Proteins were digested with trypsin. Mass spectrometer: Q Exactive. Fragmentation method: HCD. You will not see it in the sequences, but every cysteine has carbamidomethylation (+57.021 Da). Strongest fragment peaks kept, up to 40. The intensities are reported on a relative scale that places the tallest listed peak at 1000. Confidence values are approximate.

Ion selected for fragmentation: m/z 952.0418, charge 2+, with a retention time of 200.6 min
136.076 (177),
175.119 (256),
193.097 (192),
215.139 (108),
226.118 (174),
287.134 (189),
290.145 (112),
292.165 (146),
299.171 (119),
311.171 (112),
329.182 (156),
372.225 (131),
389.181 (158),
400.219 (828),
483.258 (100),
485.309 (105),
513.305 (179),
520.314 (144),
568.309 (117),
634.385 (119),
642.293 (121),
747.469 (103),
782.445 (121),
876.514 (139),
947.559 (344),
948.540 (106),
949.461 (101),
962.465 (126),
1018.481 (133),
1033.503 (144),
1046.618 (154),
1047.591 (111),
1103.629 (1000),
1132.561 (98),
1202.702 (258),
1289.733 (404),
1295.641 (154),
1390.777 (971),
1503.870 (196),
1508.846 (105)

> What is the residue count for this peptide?
19 residues.

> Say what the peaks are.
y11 (1103.629); y14 (1390.777); b4 (400.219); y13 (1289.733); y9 (947.559); y12 (1202.702); y15 (1503.870); internal TNA (287.134); b5 (513.305); b3 (329.182); y10 (1046.618); y8 (876.514); a4 (372.225); b8-H2O (782.445); internal NAI (299.171); y6 (634.385); b3-H2O (311.171); b2 (215.139); a5 (485.309); y7 (747.469)

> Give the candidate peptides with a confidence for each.
#1 LTNAITSVGVAELSTSVLK (prob. 99%)

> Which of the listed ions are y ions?
y6, y7, y8, y9, y10, y11, y12, y13, y14 and y15.

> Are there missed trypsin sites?
No.

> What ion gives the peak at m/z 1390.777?
Peak m/z 1390.777 -> y14: the last 14 residues (TSVGVAELSTSVLK), charge 1+.

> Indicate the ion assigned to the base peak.
m/z 1103.629, ion y11, the last 11 residues (GVAELSTSVLK), charge 1+.